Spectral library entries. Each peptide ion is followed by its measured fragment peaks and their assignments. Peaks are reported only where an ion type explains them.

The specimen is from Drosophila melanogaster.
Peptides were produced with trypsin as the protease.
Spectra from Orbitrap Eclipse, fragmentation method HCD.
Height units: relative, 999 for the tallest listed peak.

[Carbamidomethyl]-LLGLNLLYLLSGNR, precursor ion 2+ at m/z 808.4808
136.076	57	imm. Y
143.118	729	a1
175.119	44	y1
228.134	27	internal-LN
256.202	999	a2
284.197	205	b2
285.156	55	internal-GLN
289.163	25	y2
341.218	485	b3
346.183	68	y3
398.240	57	internal-LGLN
416.190	31	y4-NH3
426.309	31	a4
433.215	220	y4
454.303	60	b4
540.351	22	a5
546.299	155	y5
551.320	39	b5-NH3
568.345	152	b5
653.434	25	a6
659.383	216	y6
664.403	48	b6-NH3
681.429	217	b6
777.488	25	b7-NH3
794.512	53	b7
805.420	24	y7-NH3
822.446	492	y7
935.529	488	y8
1048.613	248	y9
1162.657	457	y10
1275.738	86	y11
1315.740	72	y12-NH3
1332.762	999	y12
1445.845	160	y13
Estimated confidence: probable

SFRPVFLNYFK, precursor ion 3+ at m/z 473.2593
129.102	153	y1-H2O
130.086	112	y1-NH3
136.076	149	imm. Y
147.113	189	y1
207.113	328	a2
228.134	161	internal-LN
233.165	80	internal-FL-CO
235.108	42	b2
250.118	177	internal-NY-CO
261.160	52	internal-FL
276.171	50	y2-H2O
278.114	128	internal-NY
294.182	429	y2
375.203	48	internal-FLN
391.208	342	b3
425.182	127	internal-NYF
457.244	244	y3
488.261	71	b4
554.261	175	y4-NH3
559.335	512	a5
571.287	593	y4
587.330	999	b5
592.334	122	y9(2+)
665.868	77	y10(2+)
666.369	87	y10(2+) 13C
667.345	48	y5-NH3
684.370	426	y5
706.402	452	a6
734.397	860	b6
819.486	44	a7
831.438	162	y6
847.481	76	b7
961.523	44	b8
Estimated confidence: confident